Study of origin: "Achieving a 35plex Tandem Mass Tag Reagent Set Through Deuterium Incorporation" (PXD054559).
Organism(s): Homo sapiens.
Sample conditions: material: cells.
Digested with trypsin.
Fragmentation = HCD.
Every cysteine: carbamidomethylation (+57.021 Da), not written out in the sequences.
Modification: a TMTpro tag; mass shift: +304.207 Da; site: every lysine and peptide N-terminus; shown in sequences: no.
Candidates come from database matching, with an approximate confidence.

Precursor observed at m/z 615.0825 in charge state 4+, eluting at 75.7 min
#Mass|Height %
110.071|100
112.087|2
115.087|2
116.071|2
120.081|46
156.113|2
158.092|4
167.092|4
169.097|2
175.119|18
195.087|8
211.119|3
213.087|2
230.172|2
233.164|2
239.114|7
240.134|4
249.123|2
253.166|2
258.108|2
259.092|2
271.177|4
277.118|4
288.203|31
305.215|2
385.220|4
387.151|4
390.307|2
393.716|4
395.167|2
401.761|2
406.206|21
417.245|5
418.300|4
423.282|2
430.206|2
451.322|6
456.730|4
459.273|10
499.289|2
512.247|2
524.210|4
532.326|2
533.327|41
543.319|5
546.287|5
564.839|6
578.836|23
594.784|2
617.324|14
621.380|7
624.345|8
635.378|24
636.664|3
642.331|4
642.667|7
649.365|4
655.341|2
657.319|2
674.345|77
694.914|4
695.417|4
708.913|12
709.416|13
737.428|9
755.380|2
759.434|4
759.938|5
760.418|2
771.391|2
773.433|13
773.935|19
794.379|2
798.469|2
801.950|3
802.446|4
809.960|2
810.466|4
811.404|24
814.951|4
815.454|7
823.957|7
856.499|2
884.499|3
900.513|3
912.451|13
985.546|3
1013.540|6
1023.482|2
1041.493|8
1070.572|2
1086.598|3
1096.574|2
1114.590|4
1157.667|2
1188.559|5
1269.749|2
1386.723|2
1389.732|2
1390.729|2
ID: LDLRDPAALFETHGAEEIR
Probability: 99%
Not ruled out: -
Molecular formula: C102[13C]7H174N28[15N]2O34; Calculated mass: 2456.2984 Da; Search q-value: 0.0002; Source protein: Conserved oligomeric Golgi complex subunit 1 (COG1, Q8WTW3)
Assignments:
| m/z | ion |
|---|---|
| 175.119 | y1 |
| 288.203 | y2 |
| 417.245 | y3 |
| 546.287 | y4 |
| 617.324 | y5 |
| 674.345 | y6 |
| 811.404 | y7 |
| 406.206 | y7²⁺ |
| 912.451 | y8 |
| 456.730 | y8²⁺ |
| 1041.493 | y9 |
| 1188.559 | y10 |
| 594.784 | y10²⁺ |
| 642.331 | y17³⁺ |
| 418.300 | b1 |
| 533.327 | b2 |
| 401.761 | b4²⁺ |
| 459.273 | b5²⁺ |
| 543.319 | b7²⁺ |
| 578.836 | b8²⁺ |
| 1269.749 | b9 |
| 635.378 | b9²⁺ |
| 708.913 | b10²⁺ |
| 773.433 | b11²⁺ |
| 823.957 | b12²⁺ |
| 158.092 | y1-NH3 |
| 271.177 | y2-NH3 |
| 657.319 | y6-NH3 |
| 794.379 | y7-NH3 |
| 1023.482 | y9-H2O |
| 512.247 | y9-H2O²⁺ |
| 900.513 | b5-NH3 |
| 499.289 | b6-NH3²⁺ |
| 814.951 | b12-H2O²⁺ |
| 390.307 | a1 |
| 167.092 | int. HG-CO |
| 169.097 | int. PA |
| 195.087 | int. HG |
| 211.119 | int. TH-CO |
| 213.087 | int. DP |
| 239.114 | int. TH |
| 240.134 | int. PAA |
| 249.123 | int. FE-CO |
| 258.108 | int. GAE |
| 259.092 | int. EE |
| 277.118 | int. FE |
| 385.220 | int. DLR |
| 387.151 | int. GAEE |
| 395.167 | int. HGAE |
| 110.071 | immonium H |
| 112.087 | immonium R-NH3 |
| 120.081 | immonium F |
| 305.215 | intact tag |
| 642.667 | y17³⁺ 13C |
| 709.416 | b10²⁺ 13C |
| 773.935 | b11²⁺ 13C |
| 815.454 | b12-H2O²⁺ 13C |